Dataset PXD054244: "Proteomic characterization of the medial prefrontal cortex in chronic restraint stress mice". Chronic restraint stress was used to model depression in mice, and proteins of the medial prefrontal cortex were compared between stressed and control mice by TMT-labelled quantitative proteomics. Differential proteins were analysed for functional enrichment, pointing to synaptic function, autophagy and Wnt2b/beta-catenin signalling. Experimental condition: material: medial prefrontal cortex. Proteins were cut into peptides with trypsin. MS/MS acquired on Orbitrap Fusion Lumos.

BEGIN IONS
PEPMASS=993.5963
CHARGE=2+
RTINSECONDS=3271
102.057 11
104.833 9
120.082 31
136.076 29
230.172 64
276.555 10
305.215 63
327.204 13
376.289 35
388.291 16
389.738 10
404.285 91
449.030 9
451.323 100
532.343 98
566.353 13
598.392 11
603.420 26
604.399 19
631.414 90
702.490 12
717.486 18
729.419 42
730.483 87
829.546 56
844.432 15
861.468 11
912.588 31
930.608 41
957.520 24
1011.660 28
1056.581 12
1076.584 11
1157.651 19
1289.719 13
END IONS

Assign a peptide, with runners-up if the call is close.
[TMTpro]-VQVVVTVLDYDK[TMTpro]
Certainty: 99%

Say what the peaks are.
y1 = 451.323; b2 = 532.343; b1 = 404.285; b3 = 631.414; b4 = 730.483; whole tag = 305.215; b5 = 829.546; y3 = 729.419; b6 = 930.608; a1 = 376.289; b6-H2O = 912.588; Y immonium = 136.076; b7-H2O = 1011.660; a3 = 603.420; y5 = 957.520; y7 = 1157.651; y4 = 844.432; y2 = 566.353; internal QVV = 327.204; y6 = 1056.581; a4 = 702.490

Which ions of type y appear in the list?
y1, y2, y3, y4, y5, y6 and y7.

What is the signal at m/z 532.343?
The m/z 532.343 peak is b2, meaning the first 2 residues (VQ), charge 1+.

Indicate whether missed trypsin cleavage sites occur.
Zero.

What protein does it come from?
Synaptotagmin-1 (Syt1, P46096), residues 355 to 366; it is shared, with other genes numbering 1.